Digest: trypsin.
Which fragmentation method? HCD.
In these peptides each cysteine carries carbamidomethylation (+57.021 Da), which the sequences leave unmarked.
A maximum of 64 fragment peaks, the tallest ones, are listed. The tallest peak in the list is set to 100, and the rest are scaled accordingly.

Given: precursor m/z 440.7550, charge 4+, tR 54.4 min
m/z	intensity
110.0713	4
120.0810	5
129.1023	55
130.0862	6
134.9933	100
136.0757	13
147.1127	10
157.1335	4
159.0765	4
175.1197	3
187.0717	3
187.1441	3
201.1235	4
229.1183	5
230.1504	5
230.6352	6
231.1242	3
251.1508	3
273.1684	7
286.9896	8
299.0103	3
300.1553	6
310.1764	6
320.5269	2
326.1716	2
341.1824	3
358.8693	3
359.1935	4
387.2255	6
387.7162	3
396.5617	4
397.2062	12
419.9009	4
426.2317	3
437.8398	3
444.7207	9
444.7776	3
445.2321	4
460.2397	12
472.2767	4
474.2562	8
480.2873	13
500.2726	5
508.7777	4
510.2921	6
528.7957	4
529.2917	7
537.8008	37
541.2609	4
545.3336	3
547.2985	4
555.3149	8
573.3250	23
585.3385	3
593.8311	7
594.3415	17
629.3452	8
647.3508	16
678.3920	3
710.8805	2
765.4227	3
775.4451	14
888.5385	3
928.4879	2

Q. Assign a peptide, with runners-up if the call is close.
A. TKETLLDAIKHISYK
Confidence: 99%

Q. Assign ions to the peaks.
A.
  129.1023 y1-H2O
  537.8008 y9++
  573.3250 b5
  594.3415 y10++
  647.3508 y5
  775.4451 y6
  136.0757 Y immonium
  480.2873 y8++
  460.2397 b4
  397.2062 y3
  147.1127 y1
  555.3149 b5-H2O
  629.3452 y5-H2O
  529.2917 y9-NH3++
  510.2921 y4
  130.0862 y1-NH3
  300.1553 internal-LDA
  310.1764 y2
  229.1183 internal-LD
  230.1504 b2
  359.1935 b3
  201.1235 internal-IS
  159.0765 internal-DA-CO
  528.7957 y9-H2O++
  472.2767 internal-KETL
  110.0713 H immonium
  396.5617 y10+++
  187.0717 internal-DA
  251.1508 internal-HI
  358.8693 y9+++
  585.3385 y10-H2O++
  341.1824 b3-H2O
  320.5269 y8+++